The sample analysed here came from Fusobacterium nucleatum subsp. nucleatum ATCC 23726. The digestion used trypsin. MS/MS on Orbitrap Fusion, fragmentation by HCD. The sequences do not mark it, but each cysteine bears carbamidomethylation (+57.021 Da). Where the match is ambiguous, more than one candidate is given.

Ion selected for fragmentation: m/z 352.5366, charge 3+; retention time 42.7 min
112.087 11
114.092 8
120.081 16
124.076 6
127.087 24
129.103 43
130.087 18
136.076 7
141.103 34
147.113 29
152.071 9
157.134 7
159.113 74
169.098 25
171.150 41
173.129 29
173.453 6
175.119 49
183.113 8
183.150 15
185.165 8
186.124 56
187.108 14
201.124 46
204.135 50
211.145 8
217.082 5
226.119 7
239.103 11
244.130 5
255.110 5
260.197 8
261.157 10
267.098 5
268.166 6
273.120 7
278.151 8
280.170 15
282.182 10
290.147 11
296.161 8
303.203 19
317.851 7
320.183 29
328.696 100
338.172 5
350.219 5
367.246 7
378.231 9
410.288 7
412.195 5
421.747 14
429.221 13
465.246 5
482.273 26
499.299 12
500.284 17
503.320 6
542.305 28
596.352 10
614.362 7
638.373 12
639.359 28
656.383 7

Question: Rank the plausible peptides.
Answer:
1. NVSVPLRDR, confident

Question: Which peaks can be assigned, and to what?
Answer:
- 112.087: immonium R-NH3
- 175.119: y1
- 186.124: a2
- 273.120: y2-NH3
- 280.170: y4²⁺
- 290.147: y2
- 320.183: y5-NH3²⁺
- 328.696: y5²⁺
- 367.246: internal PLR
- 378.231: y6²⁺
- 421.747: y7²⁺
- 429.221: y3-NH3
- 482.273: internal PLRD
- 542.305: y4-NH3
- 638.373: y5-H2O
- 639.359: y5-NH3
- 656.383: y5

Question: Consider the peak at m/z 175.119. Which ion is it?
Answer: It is y1 at m/z 175.119: the last residue (R), charge 1+.

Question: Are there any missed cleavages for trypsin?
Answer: Yes: after R7 (1 in all).

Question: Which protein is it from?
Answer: Lon protease (lon, D5RDI5), residues 470 to 478.

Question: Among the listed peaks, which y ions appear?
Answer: y1, y2, y4, y5, y6 and y7.